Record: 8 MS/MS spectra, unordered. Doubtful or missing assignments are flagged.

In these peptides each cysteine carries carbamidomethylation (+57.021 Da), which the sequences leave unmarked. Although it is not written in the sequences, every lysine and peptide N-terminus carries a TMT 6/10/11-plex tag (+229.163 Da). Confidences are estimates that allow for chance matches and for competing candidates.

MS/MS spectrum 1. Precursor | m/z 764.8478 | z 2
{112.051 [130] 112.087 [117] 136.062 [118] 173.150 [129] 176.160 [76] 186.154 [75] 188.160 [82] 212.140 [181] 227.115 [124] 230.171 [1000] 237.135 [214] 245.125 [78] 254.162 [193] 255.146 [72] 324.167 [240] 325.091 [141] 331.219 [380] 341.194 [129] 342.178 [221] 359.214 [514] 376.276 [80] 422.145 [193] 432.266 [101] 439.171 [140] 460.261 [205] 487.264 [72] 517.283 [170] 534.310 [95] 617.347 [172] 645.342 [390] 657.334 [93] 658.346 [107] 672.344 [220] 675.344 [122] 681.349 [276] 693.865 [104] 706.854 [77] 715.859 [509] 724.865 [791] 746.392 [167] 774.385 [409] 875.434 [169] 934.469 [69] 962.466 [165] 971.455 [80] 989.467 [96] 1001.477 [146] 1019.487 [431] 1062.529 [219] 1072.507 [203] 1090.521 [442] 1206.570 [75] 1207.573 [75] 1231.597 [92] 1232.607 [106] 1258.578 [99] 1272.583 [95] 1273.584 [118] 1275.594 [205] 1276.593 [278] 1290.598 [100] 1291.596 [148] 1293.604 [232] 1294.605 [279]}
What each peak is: 439.171 [y3 +PRS[Phospho]], 359.214 [b1 +E], 460.261 [b2 +T], 517.283 [b3 +G], 645.342 [b4 +Q], 774.385 [b5 +E], 875.434 [b6 +T], 962.466 [b7 +S], 1019.487 [b8 +G], 1090.521 [b9 +A], 672.344 [b11++ +PR], 325.091 [y2-NH3], 341.194 [y3-H3PO4], 422.145 [y3-NH3], 657.334 [y7-H3PO4], 971.455 [y10-H3PO4], 1001.477 [b8-H2O], 1072.507 [b9-H2O], 331.219 [a1], 432.266 [a2], 617.347 [a4], 746.392 [a5], 934.469 [a7], 1062.529 [a9], 715.859 [precursor-H3PO4++], 254.162 [internal PR], 112.087 [Imm-R-NH3], 230.171 [whole tag]
Best hit: ETGQETSGAPRS[Phospho], 99%
Monoisotopic mass: 1527.6769 Da | Intensity explained: 57%

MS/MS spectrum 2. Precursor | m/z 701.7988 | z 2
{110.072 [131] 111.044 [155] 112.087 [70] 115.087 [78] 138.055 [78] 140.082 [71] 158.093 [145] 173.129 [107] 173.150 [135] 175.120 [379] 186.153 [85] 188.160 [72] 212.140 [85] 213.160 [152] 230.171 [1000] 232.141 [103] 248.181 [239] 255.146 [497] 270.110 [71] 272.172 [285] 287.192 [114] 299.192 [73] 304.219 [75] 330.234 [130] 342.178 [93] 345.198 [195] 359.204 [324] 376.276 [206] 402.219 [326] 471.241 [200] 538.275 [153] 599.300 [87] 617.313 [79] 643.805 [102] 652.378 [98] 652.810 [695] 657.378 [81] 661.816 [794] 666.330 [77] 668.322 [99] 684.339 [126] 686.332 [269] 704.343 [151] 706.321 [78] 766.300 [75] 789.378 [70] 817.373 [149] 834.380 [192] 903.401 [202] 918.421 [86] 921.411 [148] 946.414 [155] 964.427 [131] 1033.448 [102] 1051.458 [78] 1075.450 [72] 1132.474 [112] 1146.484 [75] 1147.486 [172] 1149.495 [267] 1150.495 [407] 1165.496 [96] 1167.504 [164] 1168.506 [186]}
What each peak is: 175.120 [y1 +R], 272.172 [y2 +P], 359.204 [y3 +S], 706.321 [y6 +SME], 834.380 [y8 +GA], 287.192 [b1 +G], 402.219 [b2 +D], 158.093 [y1-NH3], 255.146 [y2-NH3], 342.178 [y3-NH3], 903.401 [y9-H3PO4], 471.241 [b3-H3PO4], 599.300 [b5-H3PO4], 686.332 [b6-H3PO4], 766.300 [b6-H2O], 817.373 [b7-H3PO4], 946.414 [b8-H3PO4], 1033.448 [b9-H3PO4], 652.810 [precursor-H3PO4++], 112.087 [Imm-R-NH3], 230.171 [whole tag]
Best hit: GDS[Phospho]GASMESPR, 99%
Monoisotopic mass: 1401.5799 Da | Intensity explained: 47%

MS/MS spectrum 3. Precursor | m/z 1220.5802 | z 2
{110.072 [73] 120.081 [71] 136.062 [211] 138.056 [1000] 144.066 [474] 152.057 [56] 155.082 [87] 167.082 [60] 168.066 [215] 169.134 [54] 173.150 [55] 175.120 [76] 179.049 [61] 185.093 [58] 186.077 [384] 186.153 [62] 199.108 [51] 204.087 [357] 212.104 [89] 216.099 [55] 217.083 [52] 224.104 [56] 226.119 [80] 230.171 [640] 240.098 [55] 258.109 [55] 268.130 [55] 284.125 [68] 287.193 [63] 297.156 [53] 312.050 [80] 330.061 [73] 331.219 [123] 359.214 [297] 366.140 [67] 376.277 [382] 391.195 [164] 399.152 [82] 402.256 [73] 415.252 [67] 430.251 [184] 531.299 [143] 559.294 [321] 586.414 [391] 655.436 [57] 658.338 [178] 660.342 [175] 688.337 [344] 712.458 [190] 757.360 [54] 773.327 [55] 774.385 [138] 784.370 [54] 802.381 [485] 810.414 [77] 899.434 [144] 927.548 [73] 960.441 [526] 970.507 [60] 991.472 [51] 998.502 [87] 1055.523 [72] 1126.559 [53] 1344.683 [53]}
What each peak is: 376.277 [y1 +K], 586.414 [y3 +PL], 359.214 [b1 +E], 430.251 [b2 +A], 559.294 [b3 +E], 688.337 [b4 +E], 802.381 [b5 +N], 899.434 [b6 +P], 998.502 [b7 +V], 1055.523 [b8 +G], 1126.559 [b9 +A], 655.436 [y4-H3PO4], 712.458 [y5-H3PO4], 927.548 [y7-H3PO4], 1344.683 [y11-H3PO4], 784.370 [b5-H2O], 331.219 [a1], 402.256 [a2], 531.299 [a3], 660.342 [a4], 774.385 [a5], 970.507 [a7], 230.171 [whole tag]
Best hit: EAEENPVGACESQGS[Phospho]PLK, 99%
Monoisotopic mass: 2439.1395 Da | Intensity explained: 45%

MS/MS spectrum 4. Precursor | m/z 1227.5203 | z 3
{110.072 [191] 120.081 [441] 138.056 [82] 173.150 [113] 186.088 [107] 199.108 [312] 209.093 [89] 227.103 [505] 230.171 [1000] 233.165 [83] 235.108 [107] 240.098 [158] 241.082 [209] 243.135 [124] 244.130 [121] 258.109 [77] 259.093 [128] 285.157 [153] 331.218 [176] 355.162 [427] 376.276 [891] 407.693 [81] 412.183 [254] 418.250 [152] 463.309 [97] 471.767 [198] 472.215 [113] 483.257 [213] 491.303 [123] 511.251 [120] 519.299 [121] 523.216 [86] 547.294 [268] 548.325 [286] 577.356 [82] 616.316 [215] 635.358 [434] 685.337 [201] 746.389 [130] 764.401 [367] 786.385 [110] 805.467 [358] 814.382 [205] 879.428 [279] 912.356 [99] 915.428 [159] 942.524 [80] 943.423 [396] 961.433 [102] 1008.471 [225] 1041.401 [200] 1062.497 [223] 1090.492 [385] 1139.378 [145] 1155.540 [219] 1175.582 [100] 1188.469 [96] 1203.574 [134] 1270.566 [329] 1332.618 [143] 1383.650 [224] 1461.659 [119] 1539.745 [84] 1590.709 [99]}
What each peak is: nothing assigned
Best hit: no peptide assigned

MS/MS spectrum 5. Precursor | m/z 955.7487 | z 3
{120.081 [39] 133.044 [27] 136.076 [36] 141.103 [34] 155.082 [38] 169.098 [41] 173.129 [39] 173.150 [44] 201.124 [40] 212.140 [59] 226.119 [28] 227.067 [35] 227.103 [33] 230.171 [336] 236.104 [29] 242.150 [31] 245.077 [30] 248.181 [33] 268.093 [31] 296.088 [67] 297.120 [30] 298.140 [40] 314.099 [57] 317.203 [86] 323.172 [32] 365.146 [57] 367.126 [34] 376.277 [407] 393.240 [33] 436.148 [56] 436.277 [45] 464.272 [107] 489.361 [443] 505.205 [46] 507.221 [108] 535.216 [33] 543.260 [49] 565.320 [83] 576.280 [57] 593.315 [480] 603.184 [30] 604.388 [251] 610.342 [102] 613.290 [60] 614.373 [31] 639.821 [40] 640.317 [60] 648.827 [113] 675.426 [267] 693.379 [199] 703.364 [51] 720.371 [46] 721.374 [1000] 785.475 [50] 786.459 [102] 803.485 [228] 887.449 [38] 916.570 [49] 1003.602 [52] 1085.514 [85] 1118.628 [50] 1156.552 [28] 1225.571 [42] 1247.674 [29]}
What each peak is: 376.277 [y1 +K], 489.361 [y2 +L], 604.388 [y3 +D], 675.426 [y4 +A], 803.485 [y5 +Q], 916.570 [y6 +I], 1003.602 [y7 +S], 1118.628 [y8 +D], 1247.674 [y9 +E], 317.203 [b1 +S], 464.272 [b2 +F], 593.315 [b3 +E], 721.374 [b4 +Q], 785.475 [y5-H2O], 786.459 [y5-NH3], 393.240 [y5-H2O++], 703.364 [b4-H2O], 887.449 [b6-H3PO4], 436.277 [a2], 565.320 [a3], 693.379 [a4], 173.129 [internal SI-CO], 201.124 [internal SI], 226.119 [internal QP], 227.067 [internal ED-H2O], 242.150 [internal IQ], 245.077 [internal ED], 120.081 [Imm-F], 230.171 [whole tag]
Best hit: SFEQPS[Phospho]S[Phospho]EAS[Phospho]VEDSIQADLK, 99%
Monoisotopic mass: 2864.2213 Da | Intensity explained: 73%

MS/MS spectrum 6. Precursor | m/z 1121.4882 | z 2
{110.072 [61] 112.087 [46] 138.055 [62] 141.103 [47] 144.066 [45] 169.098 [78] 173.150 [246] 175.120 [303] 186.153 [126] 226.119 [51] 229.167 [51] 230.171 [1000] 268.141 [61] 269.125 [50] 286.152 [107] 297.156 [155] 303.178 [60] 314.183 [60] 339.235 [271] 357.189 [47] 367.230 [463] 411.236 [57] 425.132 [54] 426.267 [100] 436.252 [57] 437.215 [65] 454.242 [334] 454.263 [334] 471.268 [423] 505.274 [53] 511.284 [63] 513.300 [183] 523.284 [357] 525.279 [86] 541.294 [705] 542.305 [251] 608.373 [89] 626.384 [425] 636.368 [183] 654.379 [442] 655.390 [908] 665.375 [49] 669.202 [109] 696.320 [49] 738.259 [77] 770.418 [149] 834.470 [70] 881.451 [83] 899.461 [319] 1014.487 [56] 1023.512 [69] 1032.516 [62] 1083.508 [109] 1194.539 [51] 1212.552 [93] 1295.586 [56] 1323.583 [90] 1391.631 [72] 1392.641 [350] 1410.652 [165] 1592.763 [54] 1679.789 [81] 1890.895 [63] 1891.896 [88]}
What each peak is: 175.120 [y1 +R], 303.178 [y2 +Q], 471.268 [y4 +PA], 542.305 [y5 +A], 655.390 [y6 +I], 770.418 [y7 +D], 899.461 [y8 +E], 1014.487 [y9 +D], 367.230 [b1 +H], 454.263 [b2 +S], 541.294 [b3 +S], 654.379 [b4 +L], 286.152 [y2-NH3], 357.189 [y3-NH3], 454.242 [y4-NH3], 525.279 [y5-NH3], 881.451 [y8-H2O], 1083.508 [y10-H3PO4], 1212.552 [y11-H3PO4], 436.252 [b2-H2O], 523.284 [b3-H2O], 636.368 [b4-H2O], 834.470 [b6-H3PO4], 339.235 [a1], 426.267 [a2], 513.300 [a3], 626.384 [a4], 141.103 [internal AP-CO], 169.098 [internal AP], 297.156 [internal PAQ], 110.072 [Imm-H], 112.087 [Imm-R-NH3], 230.171 [whole tag]
Best hit: HSSLPT[Phospho]ES[Phospho]DEDIAPAQR, 85% / HSS[Phospho]LPTES[Phospho]DEDIAPAQR, 15%
Same sequence; the site is what is uncertain.
Monoisotopic mass: 2240.9555 Da | Intensity explained: 76%

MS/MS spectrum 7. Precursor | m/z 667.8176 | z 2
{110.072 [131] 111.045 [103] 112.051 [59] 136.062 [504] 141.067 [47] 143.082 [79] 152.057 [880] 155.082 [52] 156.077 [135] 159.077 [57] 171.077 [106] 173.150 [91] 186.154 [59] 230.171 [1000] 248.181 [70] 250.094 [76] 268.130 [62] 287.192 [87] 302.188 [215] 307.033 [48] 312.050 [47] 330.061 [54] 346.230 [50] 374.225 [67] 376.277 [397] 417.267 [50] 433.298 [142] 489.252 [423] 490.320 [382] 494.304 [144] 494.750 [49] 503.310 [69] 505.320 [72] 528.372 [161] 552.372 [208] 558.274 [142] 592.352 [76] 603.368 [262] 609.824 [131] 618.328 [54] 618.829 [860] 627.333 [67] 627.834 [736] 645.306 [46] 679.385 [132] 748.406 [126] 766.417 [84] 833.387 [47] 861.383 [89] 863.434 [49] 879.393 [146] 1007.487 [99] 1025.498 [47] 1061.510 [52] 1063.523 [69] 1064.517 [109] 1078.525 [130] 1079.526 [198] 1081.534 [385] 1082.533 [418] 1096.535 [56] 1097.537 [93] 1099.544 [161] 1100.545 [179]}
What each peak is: 376.277 [y1 +K], 505.320 [y2 +E], 592.352 [y3 +S], 679.385 [y4 +S], 287.192 [b1 +G], 374.225 [b2 +S], 489.252 [b3 +D], 748.406 [y5-H3PO4], 863.434 [y6-H3PO4], 558.274 [b4-H3PO4], 645.306 [b5-H3PO4], 861.383 [b7-H3PO4], 346.230 [a2], 618.829 [precursor-H3PO4++], 230.171 [whole tag]
Best hit: GSDS[Phospho]SSEK, 95%
Monoisotopic mass: 1333.6168 Da | Intensity explained: 32%

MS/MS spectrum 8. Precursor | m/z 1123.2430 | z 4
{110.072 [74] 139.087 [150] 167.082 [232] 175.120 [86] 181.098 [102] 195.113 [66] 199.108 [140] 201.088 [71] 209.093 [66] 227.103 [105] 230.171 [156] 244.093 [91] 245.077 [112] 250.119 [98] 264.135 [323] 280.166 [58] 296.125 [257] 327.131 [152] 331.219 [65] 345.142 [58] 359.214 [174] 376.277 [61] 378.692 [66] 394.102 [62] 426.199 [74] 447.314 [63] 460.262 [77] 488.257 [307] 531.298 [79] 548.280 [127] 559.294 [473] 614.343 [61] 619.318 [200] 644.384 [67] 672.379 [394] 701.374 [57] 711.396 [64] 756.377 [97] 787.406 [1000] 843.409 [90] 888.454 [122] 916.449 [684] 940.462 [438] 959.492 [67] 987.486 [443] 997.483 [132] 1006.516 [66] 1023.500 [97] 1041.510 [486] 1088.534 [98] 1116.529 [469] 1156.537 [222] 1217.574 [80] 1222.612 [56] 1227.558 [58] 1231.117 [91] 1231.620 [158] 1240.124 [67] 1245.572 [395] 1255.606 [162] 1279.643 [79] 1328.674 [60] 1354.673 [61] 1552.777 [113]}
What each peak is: nothing assigned
Best hit: no peptide assigned

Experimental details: Biological source: Mus musculus.